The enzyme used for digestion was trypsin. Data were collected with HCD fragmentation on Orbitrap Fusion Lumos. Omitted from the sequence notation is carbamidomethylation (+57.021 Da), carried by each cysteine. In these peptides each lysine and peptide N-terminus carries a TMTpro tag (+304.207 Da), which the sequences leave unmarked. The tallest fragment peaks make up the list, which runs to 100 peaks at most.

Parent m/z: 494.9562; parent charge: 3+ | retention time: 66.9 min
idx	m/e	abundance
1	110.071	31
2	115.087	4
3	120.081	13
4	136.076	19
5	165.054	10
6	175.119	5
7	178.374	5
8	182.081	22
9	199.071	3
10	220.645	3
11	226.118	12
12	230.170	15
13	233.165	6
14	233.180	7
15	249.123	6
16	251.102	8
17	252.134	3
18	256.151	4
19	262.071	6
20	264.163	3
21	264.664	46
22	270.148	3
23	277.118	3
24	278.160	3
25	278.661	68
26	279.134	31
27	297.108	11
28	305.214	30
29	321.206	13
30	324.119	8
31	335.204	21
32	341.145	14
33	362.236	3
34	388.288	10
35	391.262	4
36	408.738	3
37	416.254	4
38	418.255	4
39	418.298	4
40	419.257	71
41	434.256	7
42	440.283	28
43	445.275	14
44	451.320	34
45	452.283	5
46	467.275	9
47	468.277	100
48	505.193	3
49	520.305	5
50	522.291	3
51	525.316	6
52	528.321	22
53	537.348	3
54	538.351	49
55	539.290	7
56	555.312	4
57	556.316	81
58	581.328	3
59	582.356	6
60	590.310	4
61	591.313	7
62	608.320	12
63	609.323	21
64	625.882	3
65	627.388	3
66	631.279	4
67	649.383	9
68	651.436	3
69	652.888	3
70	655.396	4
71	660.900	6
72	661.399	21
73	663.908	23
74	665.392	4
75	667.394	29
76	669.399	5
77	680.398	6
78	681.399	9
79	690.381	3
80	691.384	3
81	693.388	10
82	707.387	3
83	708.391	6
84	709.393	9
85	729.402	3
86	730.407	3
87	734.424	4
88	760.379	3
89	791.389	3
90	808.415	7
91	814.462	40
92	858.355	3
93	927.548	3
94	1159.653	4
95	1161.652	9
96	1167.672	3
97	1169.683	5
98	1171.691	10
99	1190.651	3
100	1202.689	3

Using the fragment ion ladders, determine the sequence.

The precursor ion (m/z 494.9562, charge 3+) has a neutral mass of 1481.847 Da.

y series, read from the C-terminus, starting from water plus a proton (19.018):
y1 451.320: +432.302 = K(+304.21)
y2 538.351: +87.031 = S
y3 667.394: +129.043 = E
y4 814.462: +147.068 = F
y5 927.548: +113.086 = L/I
Remaining mass between the last y ion and MH+: 555.31 = possibly H + N, after taking off the terminal +304.21 (order not shown)

In the b series, reading runs from the N-terminus and begins at a proton (1.007):
b1 419.257: +418.250 = N with the terminal +304.21
b2 556.316: +137.059 = H
b3 669.399: +113.083 = L/I

We match the spectrum to NHLFESK, calculated mass 1481.849 Da. Caveat: nothing in these steps tells L from I.

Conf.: 99%
Assignments:
m/z 110.07: immonium H
m/z 120.08: immonium F
m/z 270.15: b2-17(2+)
m/z 278.66: b2(2+)
m/z 305.21: whole tag
m/z 335.20: b3(2+)
m/z 391.26: a1
m/z 408.74: b4(2+)
m/z 419.26: b1
m/z 451.32: y1
m/z 528.32: a2
m/z 538.35: y2
m/z 539.29: b2-17
m/z 556.32: b2
m/z 649.38: y3-18
m/z 667.39: y3
m/z 669.40: b3
m/z 814.46: y4
m/z 927.55: y5